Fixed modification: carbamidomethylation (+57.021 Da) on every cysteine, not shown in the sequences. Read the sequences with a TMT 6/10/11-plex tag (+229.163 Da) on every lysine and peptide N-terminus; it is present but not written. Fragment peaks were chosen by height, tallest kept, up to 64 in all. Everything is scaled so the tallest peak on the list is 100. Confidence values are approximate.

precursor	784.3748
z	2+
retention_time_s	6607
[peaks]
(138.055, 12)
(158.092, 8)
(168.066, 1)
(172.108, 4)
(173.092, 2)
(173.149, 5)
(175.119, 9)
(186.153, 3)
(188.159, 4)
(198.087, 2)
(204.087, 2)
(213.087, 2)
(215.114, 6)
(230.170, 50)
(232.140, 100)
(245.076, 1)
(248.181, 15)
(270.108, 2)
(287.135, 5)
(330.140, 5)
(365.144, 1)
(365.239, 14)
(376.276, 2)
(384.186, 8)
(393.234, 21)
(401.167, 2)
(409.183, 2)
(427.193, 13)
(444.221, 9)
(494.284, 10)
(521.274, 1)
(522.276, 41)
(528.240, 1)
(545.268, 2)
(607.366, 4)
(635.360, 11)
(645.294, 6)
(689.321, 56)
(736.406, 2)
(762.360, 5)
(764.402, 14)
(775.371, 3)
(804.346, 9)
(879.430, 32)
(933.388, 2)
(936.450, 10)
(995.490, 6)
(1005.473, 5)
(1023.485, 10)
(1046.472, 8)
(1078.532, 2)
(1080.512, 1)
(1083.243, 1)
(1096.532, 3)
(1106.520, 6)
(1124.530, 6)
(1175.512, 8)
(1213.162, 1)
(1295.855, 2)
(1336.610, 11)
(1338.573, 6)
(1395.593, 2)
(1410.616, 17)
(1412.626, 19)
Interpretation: YEIEDGSTPN[+0.9840]GR
Estimated confidence: 0.99
Next best: none
Modified residues: deamidation on N10
Elemental formula: C63[13C]4H103N16[15N]O26
Precursor mass error: -0.9 ppm
Intensity explained: 79%
From protein: Laminin subunit alpha-3 (LAMA3, Q16787)
Organism: Homo sapiens
Precursor neutral mass: 1566.735 Da
Peak annotations: 158.092: y1-NH3 | 175.119: y1 | 213.087: internal PN[+0.9840] | 215.114: y2-NH3 | 230.170: whole tag | 232.140: y2 | 245.076: internal ED | 270.108: internal PN[+0.9840]G | 330.140: y3-NH3 | 365.239: a1 | 393.234: b1 | 401.167: internal STPN[+0.9840] | 427.193: y4-NH3 | 444.221: y4 | 494.284: a2 | 522.276: b2 | 528.240: y5-NH3 | 545.268: y5 | 607.366: a3 | 635.360: b3 | 689.321: y7 | 736.406: a4 | 764.402: b4 | 775.371: precursor-H2O^2+ | 804.346: y8 | 879.430: b5 | 933.388: y9 | 936.450: b6 | 995.490: a7 | 1005.473: b7-H2O | 1023.485: b7 | 1046.472: y10 | 1096.532: a8 | 1106.520: b8-H2O | 1124.530: b8 | 1175.512: y11 | 1336.610: b10

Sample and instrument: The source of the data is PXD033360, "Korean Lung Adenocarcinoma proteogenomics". Sampled organism(s): Homo sapiens. Sample conditions: material: lung tissue; clinical group: never-smoker lung adenocarcinoma without EGFR or ALK alteration; extract: tryptic peptides, high-pH reversed-phase fraction, global proteome; fraction: 1. Proteins were cut into peptides with trypsin. Fragmentation: HCD; instrument: Q Exactive.